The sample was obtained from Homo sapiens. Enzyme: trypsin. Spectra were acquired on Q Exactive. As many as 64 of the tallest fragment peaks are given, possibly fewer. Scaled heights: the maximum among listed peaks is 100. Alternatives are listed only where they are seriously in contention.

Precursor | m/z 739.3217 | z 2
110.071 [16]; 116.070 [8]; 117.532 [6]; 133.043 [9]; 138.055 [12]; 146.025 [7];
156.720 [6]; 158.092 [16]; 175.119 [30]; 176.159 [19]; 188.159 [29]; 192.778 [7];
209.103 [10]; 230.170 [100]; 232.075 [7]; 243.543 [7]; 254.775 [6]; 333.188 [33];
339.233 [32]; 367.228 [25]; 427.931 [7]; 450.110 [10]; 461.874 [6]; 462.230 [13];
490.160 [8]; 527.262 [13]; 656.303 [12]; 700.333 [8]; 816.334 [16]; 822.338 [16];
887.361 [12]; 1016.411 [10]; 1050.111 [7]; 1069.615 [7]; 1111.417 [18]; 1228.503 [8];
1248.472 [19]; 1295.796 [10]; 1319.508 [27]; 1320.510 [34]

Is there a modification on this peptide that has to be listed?
Yes. Modification list: a TMT 6/10/11-plex tag on the N-terminus, carbamidomethylation on C2 and carbamidomethylation on C4.

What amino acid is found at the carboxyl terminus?
R, that is, arginine.

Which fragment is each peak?
175.12: y1
333.19: y3
462.23: y4
822.34: y7
1111.42: y9
367.23: b1
527.26: b2
656.30: b3
816.33: b4
887.36: b5
1016.41: b6
158.09: y1-NH3
339.23: a1
232.08: internal-C[Carbamidomethyl]A
450.11: internal-C[Carbamidomethyl]EC[Carbamidomethyl]
490.16: internal-EC[Carbamidomethyl]AE
110.07: imm. H
133.04: imm. C(cam)
230.17: tag ion

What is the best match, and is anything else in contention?
[TMT6plex]-HC[Carbamidomethyl]EC[Carbamidomethyl]AEEGTR (0.99)

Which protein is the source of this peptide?
Cullin-associated NEDD8-dissociated protein 1 (CAND1, Q86VP6), residues 939 to 948.

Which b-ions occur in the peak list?
b1, b2, b3, b4, b5 and b6.